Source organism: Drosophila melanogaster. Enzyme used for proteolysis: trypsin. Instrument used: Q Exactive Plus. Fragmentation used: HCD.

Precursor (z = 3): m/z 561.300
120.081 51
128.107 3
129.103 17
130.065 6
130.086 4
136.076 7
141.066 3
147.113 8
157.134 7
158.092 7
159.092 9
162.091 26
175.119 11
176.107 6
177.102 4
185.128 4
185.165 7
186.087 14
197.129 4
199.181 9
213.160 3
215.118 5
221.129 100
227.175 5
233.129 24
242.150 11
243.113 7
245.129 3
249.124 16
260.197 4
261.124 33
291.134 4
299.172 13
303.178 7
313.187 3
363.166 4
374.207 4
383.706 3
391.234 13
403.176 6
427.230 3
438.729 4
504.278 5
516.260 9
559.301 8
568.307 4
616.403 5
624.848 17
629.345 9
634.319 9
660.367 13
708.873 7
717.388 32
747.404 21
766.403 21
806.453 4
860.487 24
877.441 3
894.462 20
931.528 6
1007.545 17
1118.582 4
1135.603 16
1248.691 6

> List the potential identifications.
{"TFNALQLQHLLC[+125.0477]R": "99%"}

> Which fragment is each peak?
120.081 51 F immonium
128.107 3 unassigned
129.103 17 unassigned
130.065 6 unassigned
130.086 4 unassigned
136.076 7 unassigned
141.066 3 unassigned
147.113 8 unassigned
157.134 7 internal-AL-CO
158.092 7 y1-NH3+
159.092 9 unassigned
162.091 26 unassigned
175.119 11 y1+
176.107 6 unassigned
177.102 4 unassigned
185.128 4 internal-AL
185.165 7 unassigned
186.087 14 internal-NA
197.129 4 unassigned
199.181 9 internal-LL-CO
213.160 3 unassigned
215.118 5 unassigned
221.129 100 a2+
227.175 5 internal-LL
233.129 24 unassigned
242.150 11 internal-LQ
243.113 7 unassigned
245.129 3 unassigned
249.124 16 b2+
260.197 4 unassigned
261.124 33 unassigned
291.134 4 unassigned
299.172 13 internal-NAL
303.178 7 unassigned
313.187 3 internal-ALQ
363.166 4 b3+
374.207 4 unassigned
383.706 3 y5++
391.234 13 unassigned
403.176 6 y2+
427.230 3 internal-NALQ
438.729 4 unassigned
504.278 5 y7++
516.260 9 y3+
559.301 8 unassigned
568.307 4 y8++
616.403 5 unassigned
624.848 17 y9++
629.345 9 y4+
634.319 9 unassigned
660.367 13 y10++
708.873 7 y11-NH3++
717.388 32 y11++
747.404 21 unassigned
766.403 21 y5+
806.453 4 unassigned
860.487 24 unassigned
877.441 3 y6-NH3+
894.462 20 y6+
931.528 6 unassigned
1007.545 17 y7+
1118.582 4 y8-NH3+
1135.603 16 y8+
1248.691 6 y9+

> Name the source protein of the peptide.
SD16537p (rictor, Q7YU91), residues 124 to 136.

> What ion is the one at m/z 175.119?
m/z 175.119: y1+, the last residue (R), charge 1+.

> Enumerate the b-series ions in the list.
b2 and b3.

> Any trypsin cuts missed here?
No missed sites.